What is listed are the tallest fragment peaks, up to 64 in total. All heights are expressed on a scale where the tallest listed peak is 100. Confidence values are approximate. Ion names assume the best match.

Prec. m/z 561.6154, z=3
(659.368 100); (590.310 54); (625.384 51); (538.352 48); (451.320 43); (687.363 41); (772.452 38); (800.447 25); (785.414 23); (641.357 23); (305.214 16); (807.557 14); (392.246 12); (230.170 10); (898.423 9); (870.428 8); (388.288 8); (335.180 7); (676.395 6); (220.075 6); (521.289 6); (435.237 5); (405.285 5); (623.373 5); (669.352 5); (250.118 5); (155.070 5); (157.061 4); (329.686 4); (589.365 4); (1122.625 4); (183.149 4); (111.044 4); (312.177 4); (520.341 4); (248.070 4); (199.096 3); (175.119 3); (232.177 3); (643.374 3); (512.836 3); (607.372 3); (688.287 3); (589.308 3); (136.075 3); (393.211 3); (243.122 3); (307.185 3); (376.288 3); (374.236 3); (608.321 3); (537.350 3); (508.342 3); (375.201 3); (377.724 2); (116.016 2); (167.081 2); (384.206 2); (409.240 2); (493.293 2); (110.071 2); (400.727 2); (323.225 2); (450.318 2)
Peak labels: 451.32 = y1 | 538.35 = y2 | 625.38 = y3 | 785.41 = y4 | 393.21 = y4++ | 392.25 = b1 | 521.29 = b2 | 688.29 = b3 | 898.42 = b5 | 520.34 = y2-H2O | 607.37 = y3-H2O | 384.21 = y4-H2O++ | 590.31 = b3-H3PO4 | 687.36 = b4-H3PO4 | 800.45 = b5-H3PO4 | 493.29 = a2 | 870.43 = a5 | 220.08 = int C(cam)S-CO | 248.07 = int C(cam)S | 305.21 = cleaved tag
What it could be:
1) (tmtpro)-SES(ph)PLC(cam)SSK(tmtpro): 99%
Mods: a TMTpro tag on the N-terminus, phosphorylation on S3, carbamidomethylation on C6 and a TMTpro tag on K9
Chemical formula: C55[13C]14H118N13[15N]4O26PS
Bonds covered: 7 of 8
Protein: RNA polymerase II elongation factor ELL2 (Ell2, Q3UKU1)
Protein positions: 302-310
Protein's organism: Mus musculus
Order not shown by the fragments: P4-L5

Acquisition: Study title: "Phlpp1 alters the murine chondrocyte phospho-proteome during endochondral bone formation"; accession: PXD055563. The sample material stems from Mus musculus. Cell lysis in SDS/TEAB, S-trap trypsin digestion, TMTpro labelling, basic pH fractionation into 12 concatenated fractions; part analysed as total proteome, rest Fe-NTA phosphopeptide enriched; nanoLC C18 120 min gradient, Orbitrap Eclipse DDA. The peptides come from proteins digested with trypsin.